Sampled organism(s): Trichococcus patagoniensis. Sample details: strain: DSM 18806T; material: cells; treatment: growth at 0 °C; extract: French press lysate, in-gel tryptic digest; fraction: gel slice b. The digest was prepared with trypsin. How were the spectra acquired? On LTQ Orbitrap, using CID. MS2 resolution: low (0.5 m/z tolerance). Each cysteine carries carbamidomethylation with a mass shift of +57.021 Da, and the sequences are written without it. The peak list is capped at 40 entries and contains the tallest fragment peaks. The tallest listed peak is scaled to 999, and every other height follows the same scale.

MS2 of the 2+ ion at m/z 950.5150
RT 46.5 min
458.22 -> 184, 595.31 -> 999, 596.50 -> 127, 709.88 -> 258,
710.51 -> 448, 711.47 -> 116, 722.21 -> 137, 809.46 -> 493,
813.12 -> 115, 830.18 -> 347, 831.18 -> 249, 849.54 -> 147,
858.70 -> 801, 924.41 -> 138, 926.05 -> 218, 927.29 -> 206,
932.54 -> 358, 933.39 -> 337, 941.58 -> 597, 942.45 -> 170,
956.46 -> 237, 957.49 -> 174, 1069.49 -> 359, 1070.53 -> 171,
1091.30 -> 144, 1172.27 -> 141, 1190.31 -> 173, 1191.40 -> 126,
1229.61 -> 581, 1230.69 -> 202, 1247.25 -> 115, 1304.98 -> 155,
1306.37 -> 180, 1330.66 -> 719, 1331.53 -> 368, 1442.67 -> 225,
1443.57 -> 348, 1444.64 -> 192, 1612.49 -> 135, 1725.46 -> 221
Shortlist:
* AIGSQLTCIFVDHGLLR (secure)
Formula: C84H138N24O24S
Precursor error: +6.2 ppm
Bonds covered: 11 of 16
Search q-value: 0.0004
Source protein: GMP synthase [glutamine-hydrolyzing] (guaA, A0A2T5IMV0)
Organism: Trichococcus patagoniensis
Measured neutral mass: 1899.015 Da
What each peak is: y(4) (458.22), y(5) (595.31), y(5) M+1 (596.50), y(6) (710.51), y(6) M+1 (711.47), y(12) 2+ or b(13) 2+ (722.21), y(7) (809.46), y(14) 2+ (830.18), y(15)-H2O 2+ (849.54), y(15) 2+ (858.70), parent-H2O 2+ (941.58), y(8) (956.46), y(8) M+1 (957.49), y(9) (1069.49), y(9) M+1 (1070.53), y(10) (1229.61), y(10) M+1 (1230.69), y(11) (1330.66), y(11) M+1 (1331.53), b(13) (1442.67), y(12) (1443.57), y(12) M+1 (1444.64)